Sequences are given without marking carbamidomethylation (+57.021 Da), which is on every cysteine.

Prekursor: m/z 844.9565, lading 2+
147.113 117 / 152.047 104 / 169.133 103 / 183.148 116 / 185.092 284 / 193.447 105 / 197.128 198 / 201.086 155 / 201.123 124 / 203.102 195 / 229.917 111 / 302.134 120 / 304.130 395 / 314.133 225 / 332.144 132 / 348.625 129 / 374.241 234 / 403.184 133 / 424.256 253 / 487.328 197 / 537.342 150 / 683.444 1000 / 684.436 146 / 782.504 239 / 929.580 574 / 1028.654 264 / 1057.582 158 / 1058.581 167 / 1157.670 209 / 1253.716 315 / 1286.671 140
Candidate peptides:
1. TTEAEEVFVPVLNIK (prob. 99%)
Theoretical neutral mass: 1687.9033 Da
Bonds covered: 11 of 14
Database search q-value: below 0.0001
Organism: Homo sapiens
Measured neutral mass: 1687.898 Da
Stretches of unproven order: P10-V11, N13-I14
Assignments: 147.113 (y1) | 374.241 (y3) | 487.328 (y4) | 683.444 (y6) | 782.504 (y7) | 929.580 (y8) | 1028.654 (y9) | 1157.670 (y10) | 203.102 (b2) | 332.144 (b3) | 403.184 (b4) | 185.092 (b2-H2O) | 314.133 (b3-H2O) | 169.133 (int VP-CO) | 197.128 (int VP) | 201.086 (int EA) | 302.134 (int TEA) | 424.256 (int PVLN) | 537.342 (int PVLNI)

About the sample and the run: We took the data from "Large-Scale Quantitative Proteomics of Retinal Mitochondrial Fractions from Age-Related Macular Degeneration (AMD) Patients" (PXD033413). The biological source of the sample is Homo sapiens. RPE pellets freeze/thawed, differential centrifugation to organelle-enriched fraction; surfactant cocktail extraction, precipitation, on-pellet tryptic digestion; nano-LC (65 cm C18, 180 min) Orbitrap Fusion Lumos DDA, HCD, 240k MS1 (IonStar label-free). Experimental condition: material: retinal pigment epithelium, organelle-enriched fraction; clinical group: early AMD (Minnesota Grading System stage 2). Proteins were proteolysed with trypsin. Source instrument: Orbitrap Fusion Lumos.